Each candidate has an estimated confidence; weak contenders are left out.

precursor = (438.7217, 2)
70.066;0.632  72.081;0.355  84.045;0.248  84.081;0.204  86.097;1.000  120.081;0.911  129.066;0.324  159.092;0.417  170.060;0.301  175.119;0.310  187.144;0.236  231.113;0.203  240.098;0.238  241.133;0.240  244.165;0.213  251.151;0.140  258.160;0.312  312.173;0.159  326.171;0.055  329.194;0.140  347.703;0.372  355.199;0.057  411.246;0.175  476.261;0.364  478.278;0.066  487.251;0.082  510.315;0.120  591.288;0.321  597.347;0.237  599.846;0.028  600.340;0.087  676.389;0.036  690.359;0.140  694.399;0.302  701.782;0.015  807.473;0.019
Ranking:
1) WVDFPGR, 0.99
Molecular formula: C42H57N11O10 | Calculated mass: 875.4290 Da | Precursor error: -0.2 ppm | Share of listed intensity explained: 43% | Bond coverage: 5 of 6 | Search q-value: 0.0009 | Observed mass: 875.429 Da
Assignments:
| m/z | ion |
|---|---|
| 175.119 | y1 |
| 329.194 | y3 |
| 476.261 | y4 |
| 591.288 | y5 |
| 690.359 | y6 |
| 258.160 | a2 |
| 70.066 | immonium P |
| 72.081 | immonium V |
| 120.081 | immonium F |
| 159.092 | immonium W |
Probable second peptide in the scan: EQFTLPSVVHR [z=3] - y3 411.246, y4 510.315, y5 597.347, y6 694.399

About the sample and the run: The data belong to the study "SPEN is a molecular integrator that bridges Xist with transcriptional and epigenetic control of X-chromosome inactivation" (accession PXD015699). The material is from Mus musculus. Conditions of this sample: material: nuclear extract; extract: GFP-trap immunoprecipitate. Proteins were cut into peptides with trypsin. Mass spectrometer Q Exactive HF-X, fragmentation HCD.